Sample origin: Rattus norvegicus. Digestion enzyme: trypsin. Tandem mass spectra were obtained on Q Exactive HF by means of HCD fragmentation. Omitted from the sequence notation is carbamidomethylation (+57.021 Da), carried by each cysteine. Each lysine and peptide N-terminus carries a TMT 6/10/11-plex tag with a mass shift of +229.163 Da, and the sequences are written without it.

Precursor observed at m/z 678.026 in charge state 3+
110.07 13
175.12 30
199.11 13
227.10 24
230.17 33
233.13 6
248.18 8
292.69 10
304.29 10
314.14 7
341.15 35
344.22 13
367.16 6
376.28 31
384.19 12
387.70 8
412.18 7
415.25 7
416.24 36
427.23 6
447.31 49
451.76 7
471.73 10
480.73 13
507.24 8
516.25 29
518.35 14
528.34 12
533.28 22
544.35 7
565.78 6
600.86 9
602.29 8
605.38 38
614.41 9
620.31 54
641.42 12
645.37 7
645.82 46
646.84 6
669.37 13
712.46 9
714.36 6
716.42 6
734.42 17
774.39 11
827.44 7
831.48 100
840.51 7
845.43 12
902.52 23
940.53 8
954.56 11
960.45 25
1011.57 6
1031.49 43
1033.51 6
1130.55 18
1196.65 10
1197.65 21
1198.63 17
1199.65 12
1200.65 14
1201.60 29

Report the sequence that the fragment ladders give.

The 3+ precursor ion, m/z 678.026, has neutral mass 2031.056 Da.

Reading the y ions from the C-terminus, with water plus a proton (19.018) as the start:
y1 376.28: +357.26 = K(+229.16)
y2 447.31: +71.03 = A
y3 518.35: +71.04 = A
y4 605.38: +87.03 = S
y5 734.42: +129.04 = E
y6 831.48: +97.06 = P
y7 902.52: +71.04 = A
What remains between the final y ion and the whole peptide (MH+)? 1129.54 = residues not identified by this step

b ladder, read from the N-terminal end, beginning with a proton (1.007):
b? 533.28: +532.27 = residues not identified by this step
b? 620.31: +87.03 = S
b? 774.39: +154.08 = a mass that would fit G + P
b? 845.43: +71.04 = A
b? 960.45: +115.02 = D
b? 1031.49: +71.04 = A
b? 1130.55: +99.06 = V
b? 1201.60: +71.05 = A

That gives [532.27 Da]S[154.08 Da]ADAVAPESAAK; these steps do not settle the rest.

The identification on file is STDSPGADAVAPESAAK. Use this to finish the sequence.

532.27 Da is [TMT6plex]-STD, whose residues add up to 532.270.
154.08 Da is PG, whose residues add up to 154.074.
Total: 2031.053 Da calculated, 2031.056 Da from the precursor.

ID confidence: 0.99
Fragment assignments:
831.48 y6
620.31 b4
447.31 y2
1031.49 b9
605.38 y4
416.24 y6^2
341.15 int PGAD
230.17 intact tag
376.28 y1
1201.60 b11
960.45 b8
227.10 int PE
902.52 y7
533.28 b3
1130.55 b10
734.42 y5
518.35 y3
199.11 int PE-28
845.43 b7
774.39 b6
602.29 b4-18
314.14 int PES
412.18 int PGADA
451.76 y7^2
716.42 y5-18
Probable second peptide in the scan: NALLAQNPER, 2+, precursor 677.89. Ions: y1 175.12, b2 415.25, b3 528.34, b4 641.42, b5 712.46, y6 714.36, y7 827.44, b6 840.51, b7 954.56